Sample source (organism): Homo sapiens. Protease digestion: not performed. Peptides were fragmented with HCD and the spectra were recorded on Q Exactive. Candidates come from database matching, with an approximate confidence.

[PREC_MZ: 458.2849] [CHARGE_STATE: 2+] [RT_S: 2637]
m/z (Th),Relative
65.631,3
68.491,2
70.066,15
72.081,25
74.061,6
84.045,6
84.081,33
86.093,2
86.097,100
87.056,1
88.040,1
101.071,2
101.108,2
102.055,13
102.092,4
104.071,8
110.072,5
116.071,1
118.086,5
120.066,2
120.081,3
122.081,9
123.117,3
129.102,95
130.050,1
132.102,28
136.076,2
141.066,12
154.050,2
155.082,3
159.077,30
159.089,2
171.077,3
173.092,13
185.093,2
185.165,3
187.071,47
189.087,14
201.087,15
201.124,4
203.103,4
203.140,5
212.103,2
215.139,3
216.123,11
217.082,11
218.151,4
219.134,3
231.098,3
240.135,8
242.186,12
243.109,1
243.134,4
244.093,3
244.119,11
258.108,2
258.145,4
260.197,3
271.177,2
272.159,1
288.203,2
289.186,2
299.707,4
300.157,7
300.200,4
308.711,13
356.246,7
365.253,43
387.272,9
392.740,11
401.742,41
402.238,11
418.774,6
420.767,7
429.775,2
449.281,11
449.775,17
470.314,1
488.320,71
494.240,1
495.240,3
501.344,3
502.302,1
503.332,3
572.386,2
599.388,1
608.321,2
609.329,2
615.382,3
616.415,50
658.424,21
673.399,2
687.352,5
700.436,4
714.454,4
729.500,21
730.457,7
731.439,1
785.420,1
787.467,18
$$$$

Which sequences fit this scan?
- GELKTVRL (prob. 99%)

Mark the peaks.
imm L/I at 86.10, y4 at 488.32, y5 at 616.42, b2 at 187.07, y6 2+ at 365.25, imm K-NH3 at 84.08, a2 at 159.08, y1 at 132.10, imm V at 72.08, y6 at 729.50, prec-NH3 2+ at 449.78, y5 2+ at 308.71, imm E at 102.06, int. LK at 242.19, prec-H2O 2+ at 449.28, b7 2+ at 392.74, y3 at 387.27, y6-H2O 2+ at 356.25, y7-H2O 2+ at 420.77, b3 at 300.16, imm E-H2O at 84.05, imm T at 74.06, y5-NH3 2+ at 300.20, int. TV at 201.12, int. EL at 243.13, y5-H2O 2+ at 299.71, int. EL-CO at 215.14, y7 2+ at 429.78, y2-NH3 at 271.18, imm K at 101.11, y2 at 288.20, y4-H2O at 470.31, y5-NH3 at 599.39, a3 at 272.16

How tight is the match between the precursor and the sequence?
Calculated m/z: 458.2847; error: +0.4 ppm.

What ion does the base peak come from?
The signal at m/z 86.097 is annotated imm L/I: the immonium ion of leucine or isoleucine.

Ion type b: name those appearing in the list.
b2, b3 and b7.